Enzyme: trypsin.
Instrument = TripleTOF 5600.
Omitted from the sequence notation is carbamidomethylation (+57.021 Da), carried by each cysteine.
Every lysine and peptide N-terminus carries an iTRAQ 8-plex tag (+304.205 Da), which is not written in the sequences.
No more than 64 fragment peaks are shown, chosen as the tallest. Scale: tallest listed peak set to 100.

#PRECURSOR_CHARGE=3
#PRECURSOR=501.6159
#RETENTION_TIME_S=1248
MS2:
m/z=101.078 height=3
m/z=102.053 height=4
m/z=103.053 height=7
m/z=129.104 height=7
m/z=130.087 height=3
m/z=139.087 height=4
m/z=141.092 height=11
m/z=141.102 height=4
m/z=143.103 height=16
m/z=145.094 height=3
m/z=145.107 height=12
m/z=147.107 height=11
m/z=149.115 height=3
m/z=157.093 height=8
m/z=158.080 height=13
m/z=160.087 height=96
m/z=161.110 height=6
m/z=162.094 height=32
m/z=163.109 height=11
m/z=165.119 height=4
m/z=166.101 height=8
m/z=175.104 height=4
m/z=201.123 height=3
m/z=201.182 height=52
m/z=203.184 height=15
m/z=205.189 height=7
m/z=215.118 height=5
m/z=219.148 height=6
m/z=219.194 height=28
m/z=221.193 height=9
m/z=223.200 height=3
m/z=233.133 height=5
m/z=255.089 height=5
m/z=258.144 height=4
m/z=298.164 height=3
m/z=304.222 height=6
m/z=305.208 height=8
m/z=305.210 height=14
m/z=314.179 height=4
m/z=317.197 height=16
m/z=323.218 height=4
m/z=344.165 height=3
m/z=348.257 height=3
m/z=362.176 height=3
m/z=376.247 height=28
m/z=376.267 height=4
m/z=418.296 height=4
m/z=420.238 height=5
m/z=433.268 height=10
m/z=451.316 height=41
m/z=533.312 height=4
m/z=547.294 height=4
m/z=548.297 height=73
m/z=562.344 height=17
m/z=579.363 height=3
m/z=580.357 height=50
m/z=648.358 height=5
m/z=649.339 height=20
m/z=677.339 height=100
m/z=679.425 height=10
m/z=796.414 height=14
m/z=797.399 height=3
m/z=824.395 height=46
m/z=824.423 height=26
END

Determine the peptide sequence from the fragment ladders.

The precursor's neutral mass is 1501.826 Da, given m/z 501.6159 and charge 3+.

y series from the C-terminal end, starting value H2O + H+ (19.018):
y1 451.316: +432.298 = K(+304.21)
y2 580.357: +129.041 = E
y3 679.425: +99.068 = V
Gap between the last y ion and the whole peptide (MH+): 823.41 = a gap, left open

b ions read from the N-terminal end; the starting point is a proton (1.007):
b1 376.247: +375.240 = A with the terminal +304.21
b2 433.268: +57.021 = G
b3 548.297: +115.029 = D
b4 677.339: +129.042 = E
b5 824.395: +147.056 = F
What remains between the final b ion and the whole peptide (MH+, less water)? 660.43 = a gap, left open

The spectrum matches AGDEFVEK, whose calculated mass is 1501.824 Da.

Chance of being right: 90%
Labelled peaks: E immonium 102.05 | intact tag 305.21 | a1 348.26 | b1 376.25 | b2 433.27 | y1 451.32 | b3 548.30 | y2-H2O 562.34 | y2 580.36 | a4 649.34 | b4 677.34 | y3 679.43 | a5 796.41 | b5 824.40